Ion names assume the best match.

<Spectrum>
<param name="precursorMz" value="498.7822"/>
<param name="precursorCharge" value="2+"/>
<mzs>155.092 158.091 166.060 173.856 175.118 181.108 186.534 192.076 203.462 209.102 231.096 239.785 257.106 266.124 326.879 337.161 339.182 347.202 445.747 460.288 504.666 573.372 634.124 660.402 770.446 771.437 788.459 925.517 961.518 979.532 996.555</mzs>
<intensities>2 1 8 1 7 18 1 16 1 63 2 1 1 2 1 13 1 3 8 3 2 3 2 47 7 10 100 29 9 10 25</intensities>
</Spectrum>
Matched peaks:
158.09,y1-NH3
175.12,y1
181.11,a2
209.10,b2
266.12,internal HQ
337.16,b3
347.20,y3
460.29,y4
573.37,y5
660.40,y6
770.45,y7-H2O
771.44,y7-NH3
788.46,y7
925.52,y8
996.56,precursor
Candidate: AHQSLLATR
Estimated confidence: 99%
Alternatives: none found
PTMs: none
Calculated monoisotopic mass: 995.5512 Da
Precursor mass error: -1.4 ppm
Bond coverage: 7 of 8
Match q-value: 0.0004
Organism: Homo sapiens
Termini: one end was not made by the enzyme
Residues the ladder does not order: A7-T8

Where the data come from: The biological source of the sample is Homo sapiens. Experimental condition: strain: HCT116; material: cells; treatment: doxorubicin and biotin; dose: doxorubicin 1 µM; biotin 50 µM; time: 24 h; medium: McCoy's 5A with dialyzed FBS; extract: streptavidin enrichment of biotinylated proteins. The peptides come from proteins digested with trypsin. Instrument for these spectra: Q Exactive. These are deconvoluted peaks, so an ion of higher charge, the precursor included, can appear at its 1+ m/z.